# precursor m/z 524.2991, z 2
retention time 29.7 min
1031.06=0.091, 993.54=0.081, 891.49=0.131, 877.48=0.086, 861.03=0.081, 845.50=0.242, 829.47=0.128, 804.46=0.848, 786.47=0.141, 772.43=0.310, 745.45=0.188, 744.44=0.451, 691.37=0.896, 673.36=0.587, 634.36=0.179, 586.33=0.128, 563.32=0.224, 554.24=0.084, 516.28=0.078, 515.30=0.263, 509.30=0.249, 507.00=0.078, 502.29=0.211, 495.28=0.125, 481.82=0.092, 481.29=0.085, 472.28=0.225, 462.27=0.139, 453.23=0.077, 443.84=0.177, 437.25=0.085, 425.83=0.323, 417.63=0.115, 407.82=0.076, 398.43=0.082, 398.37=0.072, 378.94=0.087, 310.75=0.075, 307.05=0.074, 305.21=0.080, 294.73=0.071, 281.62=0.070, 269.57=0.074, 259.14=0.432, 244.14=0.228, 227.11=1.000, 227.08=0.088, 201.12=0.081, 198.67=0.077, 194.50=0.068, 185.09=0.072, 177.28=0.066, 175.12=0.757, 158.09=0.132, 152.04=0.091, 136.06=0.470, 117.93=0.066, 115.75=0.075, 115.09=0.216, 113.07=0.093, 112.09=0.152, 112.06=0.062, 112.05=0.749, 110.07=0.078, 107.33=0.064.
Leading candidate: SRLGATSVTR
How sure: 99%
Elemental formula: C42H78N16O15
Monoisotopic mass: 1046.5833 Da
Intensity explained: 54%
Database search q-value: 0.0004
Protein match: GTPase IMAP family member 1 (GIMAP1, Q8WWP7)
Species: Homo sapiens
Ions assigned:
| m/z | ion |
|---|---|
| 112.09 | immonium R-NH3 |
| 158.09 | y1-NH3 |
| 175.12 | y1 |
| 201.12 | internal VT |
| 227.11 | b2-NH3 |
| 244.14 | b2 |
| 259.14 | y2-NH3 |
| 437.25 | b9++ |
| 462.27 | y4 |
| 472.28 | y9-NH3++ |
| 515.30 | precursor-H2O++ |
| 563.32 | y5 |
| 586.33 | b6 |
| 634.36 | y6 |
| 673.36 | b7 |
| 691.37 | y7 |
| 744.44 | a8 |
| 772.43 | b8 |
| 804.46 | y8 |

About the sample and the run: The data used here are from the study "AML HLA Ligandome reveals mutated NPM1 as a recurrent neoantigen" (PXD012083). This one is from Homo sapiens. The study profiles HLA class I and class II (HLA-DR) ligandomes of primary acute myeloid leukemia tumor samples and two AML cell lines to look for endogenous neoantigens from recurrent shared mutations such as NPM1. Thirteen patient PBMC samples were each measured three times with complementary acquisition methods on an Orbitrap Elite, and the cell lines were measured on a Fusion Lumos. Conditions of this sample: material: peripheral blood mononuclear cells; clinical group: acute myeloid leukemia; extract: HLA-bound peptides (immunoprecipitation). No protease digestion was performed before the peptides were measured. Fragmentation by HCD.